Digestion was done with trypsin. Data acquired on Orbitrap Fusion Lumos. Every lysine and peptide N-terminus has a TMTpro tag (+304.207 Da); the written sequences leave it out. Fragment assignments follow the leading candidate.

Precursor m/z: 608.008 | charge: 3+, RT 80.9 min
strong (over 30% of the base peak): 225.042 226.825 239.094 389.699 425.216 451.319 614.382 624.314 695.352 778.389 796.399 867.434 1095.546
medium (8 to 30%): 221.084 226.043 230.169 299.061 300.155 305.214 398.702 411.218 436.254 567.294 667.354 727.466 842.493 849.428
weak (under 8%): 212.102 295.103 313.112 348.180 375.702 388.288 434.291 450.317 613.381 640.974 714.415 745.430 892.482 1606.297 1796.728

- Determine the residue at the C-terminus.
  Lysine, written K.

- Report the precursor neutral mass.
  Subtract 1.00728 from the m/z and multiply the result by 3: 1821.002 Da.

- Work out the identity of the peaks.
  451.319 y1 +K | 614.382 y2 +Y | 727.466 y3 +L | 842.493 y4 +D | 436.254 b1 +M | 567.294 b2 +M | 624.314 b3 +G | 695.352 b4 +A | 796.399 b5 +T | 867.434 b6 +A | 1095.546 b8 +LD | 434.291 y1-NH3 | 778.389 b5-H2O | 849.428 b6-H2O | 667.354 a4 | 300.155 internal ALD | 305.214 intact tag

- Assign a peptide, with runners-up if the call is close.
  MMGATALDLYK, 0.99

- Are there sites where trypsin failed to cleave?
  The peptide contains none.

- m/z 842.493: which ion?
  The ion y4 accounts for m/z 842.493: the last 4 residues (DLYK), charge 1+.